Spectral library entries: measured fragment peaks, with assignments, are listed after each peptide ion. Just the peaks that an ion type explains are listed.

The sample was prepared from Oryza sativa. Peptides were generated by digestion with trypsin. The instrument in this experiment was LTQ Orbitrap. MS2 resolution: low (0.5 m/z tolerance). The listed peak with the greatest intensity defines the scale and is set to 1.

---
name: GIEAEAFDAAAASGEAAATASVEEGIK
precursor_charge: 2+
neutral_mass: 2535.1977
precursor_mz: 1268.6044
masses: [575.38, 761.40, 832.43, 904.21, 933.56, 975.35, 1046.46, 1075.48, 1117.46, 1128.43, 1146.53, 1186.54, 1204.51, 1332.57, 1390.45, 1419.74, 1461.55, 1472.72, 1532.60, 1543.72, 1632.70, 1703.72, 1704.73, 1961.76]
heights: [0.19, 0.40, 0.41, 0.16, 0.29, 0.15, 0.52, 0.68, 0.77, 0.13, 0.38, 0.39, 0.35, 0.73, 0.34, 1.00, 0.42, 0.18, 0.63, 0.13, 0.18, 0.56, 0.26, 0.34]
annotation: ["y5", "y7", "y8", "b9", "y9", "b10", "b11", "y11", "b12", "y12-18", "y12", "b13-18", "b13", "y14", "b15", "y15", "b16", "y16-18", "b17", "y17-18", "y18", "y19", "b19", "b22"]
Chance of being right: 99%